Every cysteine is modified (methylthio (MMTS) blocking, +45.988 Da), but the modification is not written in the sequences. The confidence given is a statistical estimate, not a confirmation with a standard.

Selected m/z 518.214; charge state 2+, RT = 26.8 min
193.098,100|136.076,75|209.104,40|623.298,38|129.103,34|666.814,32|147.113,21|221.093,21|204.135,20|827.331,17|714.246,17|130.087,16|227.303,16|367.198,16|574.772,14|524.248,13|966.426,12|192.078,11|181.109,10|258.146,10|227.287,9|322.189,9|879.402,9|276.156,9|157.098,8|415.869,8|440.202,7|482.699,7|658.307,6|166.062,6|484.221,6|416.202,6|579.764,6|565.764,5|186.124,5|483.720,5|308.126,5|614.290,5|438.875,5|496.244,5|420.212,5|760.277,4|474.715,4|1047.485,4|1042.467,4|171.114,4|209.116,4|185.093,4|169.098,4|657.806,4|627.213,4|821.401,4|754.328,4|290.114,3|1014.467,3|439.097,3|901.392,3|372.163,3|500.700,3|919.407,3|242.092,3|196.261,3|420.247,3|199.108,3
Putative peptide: AHLSSCDEK
Reliability: near certain, 99%
Modifications: only the fixed ones
Chemical formula: C40H66N12O16S2
Calculated monoisotopic mass: 1034.4161 Da
Intensity explained: 27%
Backbone bonds with an ion: 6 of 8
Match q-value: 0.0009
Observed mass: 1034.413 Da
Cleavage: one end was not made by the enzyme
Residues whose order the peaks leave open: S5-D7
Peak identities: 147.113 (y1), 276.156 (y2), 627.213 (y5), 714.246 (y6), 827.331 (y7), 482.699 (y8(2+)), 209.104 (b2), 322.189 (b3), 760.277 (b7), 129.103 (y1-H2O), 130.087 (y1-NH3), 258.146 (y2-H2O), 181.109 (a2), 439.097 (int. SSCD)

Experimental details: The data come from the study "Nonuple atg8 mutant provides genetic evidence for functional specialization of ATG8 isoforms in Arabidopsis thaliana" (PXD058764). The sample under study is from Arabidopsis thaliana. Recorded for this sample: strain: Col-0; material: seedlings, 7-day-old; extract: streptavidin pull-down of biotinylated proteins, on-bead trypsin digest. The proteins underwent trypsin digestion. Instrument = Orbitrap Exploris 480; fragmentation = HCD.